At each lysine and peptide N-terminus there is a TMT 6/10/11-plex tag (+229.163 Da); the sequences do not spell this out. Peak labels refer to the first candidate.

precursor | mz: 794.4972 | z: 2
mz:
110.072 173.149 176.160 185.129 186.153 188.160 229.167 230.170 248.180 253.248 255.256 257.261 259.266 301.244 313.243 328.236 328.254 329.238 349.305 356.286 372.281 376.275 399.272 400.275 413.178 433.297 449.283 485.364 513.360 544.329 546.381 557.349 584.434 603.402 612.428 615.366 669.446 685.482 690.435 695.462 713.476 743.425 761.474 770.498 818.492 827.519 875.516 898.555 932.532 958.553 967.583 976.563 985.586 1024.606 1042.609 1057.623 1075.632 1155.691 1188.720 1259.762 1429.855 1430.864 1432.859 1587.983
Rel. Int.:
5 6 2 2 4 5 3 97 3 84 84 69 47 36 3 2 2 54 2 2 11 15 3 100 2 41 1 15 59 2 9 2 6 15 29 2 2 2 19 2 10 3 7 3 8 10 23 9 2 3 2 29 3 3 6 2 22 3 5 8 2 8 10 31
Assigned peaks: 376.275: y1 +K | 433.297: y2 +G | 546.381: y3 +I | 603.402: y4 +G | 690.435: y5 +S | 761.474: y6 +A | 818.492: y7 +G | 875.516: y8 +G | 976.563: y9 +T | 1075.632: y10 +V | 1188.720: y11 +I | 1259.762: y12 +A | 329.238: b1 +V | 400.275: b2 +A | 513.360: b3 +I | 612.428: b4 +V | 713.476: b5 +T | 770.498: b6 +G | 827.519: b7 +G | 898.555: b8 +A | 985.586: b9 +S | 1042.609: b10 +G | 1155.691: b11 +I | 958.553: y9-H2O | 1057.623: y10-H2O | 695.462: b5-H2O | 967.583: b9-H2O | 1024.606: b10-H2O | 301.244: a1 | 372.281: a2 | 485.364: a3 | 584.434: a4 | 685.482: a5 | 1587.983: parent | 185.129: int(AI) | 230.170: whole tag
Top candidate: VAIVTGGASGIGK 99%
Chemical formula: C65[13C]8H128N16[15N]2O20; Measured neutral mass: 1586.980 Da

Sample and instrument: Organism: Lathyrus oleraceus subsp. oleraceus. Sample details: material: seed protein isolate. Enzymatic digestion was performed using trypsin. Acquired on Q Exactive.